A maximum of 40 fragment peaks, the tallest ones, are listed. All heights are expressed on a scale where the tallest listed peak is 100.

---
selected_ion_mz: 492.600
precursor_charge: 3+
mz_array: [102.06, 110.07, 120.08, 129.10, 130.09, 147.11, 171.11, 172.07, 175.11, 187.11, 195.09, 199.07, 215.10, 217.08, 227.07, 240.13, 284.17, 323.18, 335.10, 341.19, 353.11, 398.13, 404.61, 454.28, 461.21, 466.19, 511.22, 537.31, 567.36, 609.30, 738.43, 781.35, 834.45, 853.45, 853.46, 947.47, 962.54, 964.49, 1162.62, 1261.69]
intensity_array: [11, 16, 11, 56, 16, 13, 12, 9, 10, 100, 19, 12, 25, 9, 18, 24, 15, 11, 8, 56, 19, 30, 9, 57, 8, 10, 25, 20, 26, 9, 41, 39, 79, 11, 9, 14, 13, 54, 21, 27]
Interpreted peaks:
147.11 → y1 +K
341.19 → y3 +HG
537.31 → y5 +PV
834.45 → y8 +PAE
962.54 → y9 +K
1162.62 → y11 +AE
1261.69 → y12 +V
215.10 → b2 +DV
129.10 → y1-18
130.09 → y1-17
323.18 → y3-18
187.11 → a2
102.06 → Imm-E
110.07 → Imm-H
Proposed sequence: DVVAEKPAEPVHGK
Estimated confidence: 99%
PTMs: none
Formula: C65H106N18O21
Calculated monoisotopic mass: 1474.7780 Da
Explained intensity: 48%
Bond coverage: 7 of 13
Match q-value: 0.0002
Source protein: Periplasmic chaperone for outer membrane proteins SurA (SAMN05444388_11337, A0A1M5U7T8)
Neutral mass: 1474.778 Da
Order not shown by the fragments: D1-V2, A4-E5, P7-E9, P10-V11, H12-G13

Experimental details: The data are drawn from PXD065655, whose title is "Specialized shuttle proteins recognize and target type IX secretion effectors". Species: Flavobacterium johnsoniae. Sample details: strain: CJ1827 (streptomycin-resistant derivative of ATCC 17061); material: cell lysate; medium: Casitone Yeast Extract (CYE); extract: anti-GFP co-immunoprecipitation after DSSO cross-linking. Digestion enzyme: trypsin. MS instrument: Q Exactive Plus. Note that fragments of known charge are reported as if singly charged.